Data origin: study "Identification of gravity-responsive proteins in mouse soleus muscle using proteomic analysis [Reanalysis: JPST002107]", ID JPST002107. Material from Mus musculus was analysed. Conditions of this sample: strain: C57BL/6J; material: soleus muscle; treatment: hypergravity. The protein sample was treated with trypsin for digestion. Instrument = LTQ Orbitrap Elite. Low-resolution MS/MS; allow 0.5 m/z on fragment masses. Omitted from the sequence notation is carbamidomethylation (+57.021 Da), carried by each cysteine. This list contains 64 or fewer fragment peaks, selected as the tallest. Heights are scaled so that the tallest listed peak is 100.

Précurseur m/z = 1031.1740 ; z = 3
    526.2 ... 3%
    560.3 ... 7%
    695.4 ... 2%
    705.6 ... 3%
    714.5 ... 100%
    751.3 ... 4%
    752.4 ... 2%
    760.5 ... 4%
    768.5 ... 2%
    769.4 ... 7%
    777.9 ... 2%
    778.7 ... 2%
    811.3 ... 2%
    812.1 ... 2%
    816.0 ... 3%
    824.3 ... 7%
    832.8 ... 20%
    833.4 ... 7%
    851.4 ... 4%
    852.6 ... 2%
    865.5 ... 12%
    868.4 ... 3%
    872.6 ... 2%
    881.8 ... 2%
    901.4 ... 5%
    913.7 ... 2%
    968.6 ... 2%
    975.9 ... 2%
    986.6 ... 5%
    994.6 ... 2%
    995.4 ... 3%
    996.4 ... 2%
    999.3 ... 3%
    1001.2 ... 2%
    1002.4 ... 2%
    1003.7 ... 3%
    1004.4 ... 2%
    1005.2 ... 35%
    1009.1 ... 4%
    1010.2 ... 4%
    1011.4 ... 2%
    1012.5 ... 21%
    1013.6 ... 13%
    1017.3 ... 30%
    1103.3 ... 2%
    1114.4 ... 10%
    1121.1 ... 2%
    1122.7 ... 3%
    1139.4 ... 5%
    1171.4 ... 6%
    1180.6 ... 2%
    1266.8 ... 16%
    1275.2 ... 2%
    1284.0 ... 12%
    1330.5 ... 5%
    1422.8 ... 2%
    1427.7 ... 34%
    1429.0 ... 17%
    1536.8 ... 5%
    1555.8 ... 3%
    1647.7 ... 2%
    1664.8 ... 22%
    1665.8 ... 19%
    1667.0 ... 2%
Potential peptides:
1. HFIQPQNPCGSR(+0.98)LQPPGPEVSGFPSQTK [35%]
Measured neutral mass: 3090.500 Da
Explained peaks: y(5)+ at 560.3, y(8)+ at 851.4, y(14)+ at 1427.7, y(14)++ at 714.5, y(15)+ at 1555.8, y(21)++ at 1114.4, y(24)++ at 1284.0, b(4)+ at 526.2, b(6)+ at 751.3, b(7)+ at 865.5, b(9)+ at 1122.7, b(13)+ at 1536.8, b(14)+ at 1664.8, b(14)++ at 832.8, b(20)++ at 1121.1, b(23)++ at 1266.8, b(26)++ at 1422.8, b(6)+ iso1 at 752.4, y(8)+ iso1 at 852.6, b(14)+ iso1 at 1665.8